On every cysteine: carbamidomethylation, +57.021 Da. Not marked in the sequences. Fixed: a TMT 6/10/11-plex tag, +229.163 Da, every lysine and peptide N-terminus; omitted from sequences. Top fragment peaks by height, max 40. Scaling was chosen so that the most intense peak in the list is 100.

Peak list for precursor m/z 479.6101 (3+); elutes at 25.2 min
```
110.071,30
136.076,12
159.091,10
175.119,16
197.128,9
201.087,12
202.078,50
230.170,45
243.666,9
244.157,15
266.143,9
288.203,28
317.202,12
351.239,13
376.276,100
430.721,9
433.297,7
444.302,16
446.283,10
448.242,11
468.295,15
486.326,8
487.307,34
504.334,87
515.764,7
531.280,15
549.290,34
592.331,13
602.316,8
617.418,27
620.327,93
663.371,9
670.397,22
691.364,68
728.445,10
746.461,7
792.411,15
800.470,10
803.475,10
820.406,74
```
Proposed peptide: SMTAAELQK
Probability: 99%
Modified residues: only the fixed ones | Formula: C56[13C]8H111N13[15N]2O19S | Calculated mass: 1435.8110 Da | Share of listed intensity explained: 71%
Identified fragments: int AE (201.087) | whole tag (230.170) | y2-17^2 (244.157) | b1 (317.202) | y1 (376.276) | b2 (448.242) | y2-18 (486.326) | y2-17 (487.307) | y2 (504.334) | b3-18 (531.280) | b3 (549.290) | a4 (592.331) | b4-18 (602.316) | y3 (617.418) | b4 (620.327) | a5 (663.371) | b5 (691.364) | y4-18 (728.445) | y4 (746.461) | a6 (792.411) | y5-17 (800.470) | b6 (820.406)

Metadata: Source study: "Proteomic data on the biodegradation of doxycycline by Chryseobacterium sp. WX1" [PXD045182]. Derived from Chryseobacterium sp. P567. Experimental condition: strain: WX1; material: cells; time: 24 h; medium: doxycycline degradation medium. The protease used was trypsin. Measured on Orbitrap Exploris 480 (HCD).